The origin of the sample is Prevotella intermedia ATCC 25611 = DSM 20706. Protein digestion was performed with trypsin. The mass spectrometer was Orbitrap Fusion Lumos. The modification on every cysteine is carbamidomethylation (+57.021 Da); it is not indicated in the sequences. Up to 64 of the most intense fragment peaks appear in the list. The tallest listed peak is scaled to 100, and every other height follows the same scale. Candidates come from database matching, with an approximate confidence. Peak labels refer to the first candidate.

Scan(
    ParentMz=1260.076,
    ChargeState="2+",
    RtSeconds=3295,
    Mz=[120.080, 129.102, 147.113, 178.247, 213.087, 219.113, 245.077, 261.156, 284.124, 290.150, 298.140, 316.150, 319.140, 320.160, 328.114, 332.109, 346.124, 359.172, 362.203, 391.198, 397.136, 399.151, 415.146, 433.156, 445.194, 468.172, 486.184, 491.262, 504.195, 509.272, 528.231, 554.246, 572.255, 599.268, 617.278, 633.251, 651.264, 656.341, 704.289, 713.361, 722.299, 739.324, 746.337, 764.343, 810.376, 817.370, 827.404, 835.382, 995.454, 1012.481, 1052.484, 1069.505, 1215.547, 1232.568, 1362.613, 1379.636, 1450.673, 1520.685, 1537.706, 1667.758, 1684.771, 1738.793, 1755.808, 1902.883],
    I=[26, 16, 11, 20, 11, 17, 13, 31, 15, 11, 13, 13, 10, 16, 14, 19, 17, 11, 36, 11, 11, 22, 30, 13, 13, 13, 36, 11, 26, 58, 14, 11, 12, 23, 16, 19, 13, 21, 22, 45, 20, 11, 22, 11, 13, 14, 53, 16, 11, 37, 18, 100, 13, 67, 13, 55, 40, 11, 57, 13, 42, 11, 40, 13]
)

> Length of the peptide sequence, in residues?
Its length is 23 residues.

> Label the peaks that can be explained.
147.113	y1
261.156	y2
362.203	y3
509.272	y4
656.341	y5
713.361	y6
827.404	y7
1012.481	y9
1232.568	y11
1379.636	y12
1537.706	y14
1684.771	y15
1755.808	y16
1902.883	y17
316.150	b3
445.194	b4
617.278	b6
764.343	b7
835.382	b8
129.102	y1-H2O
491.262	y4-H2O
810.376	y7-NH3
995.454	y9-NH3
1052.484	y10-NH3
1215.547	y11-NH3
1362.613	y12-NH3
1520.685	y14-NH3
1667.758	y15-NH3
1738.793	y16-NH3
298.140	b3-H2O
528.231	b5-H2O
599.268	b6-H2O
746.337	b7-H2O
817.370	b8-H2O
219.113	internal AF
245.077	internal DE
290.150	internal AFA
319.140	internal NGF
320.160	internal TAF
328.114	internal DET-H2O
332.109	internal SDE
346.124	internal DET
391.198	internal TAFA
433.156	internal SDET
120.080	immonium F

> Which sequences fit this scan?
LSDETAFAFSAFYGGQNGFFTNK 99%

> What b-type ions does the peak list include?
b3, b4, b6, b7 and b8.

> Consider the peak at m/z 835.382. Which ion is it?
At m/z 835.382: b8, corresponding to the first 8 residues (LSDETAFA), charge 1+.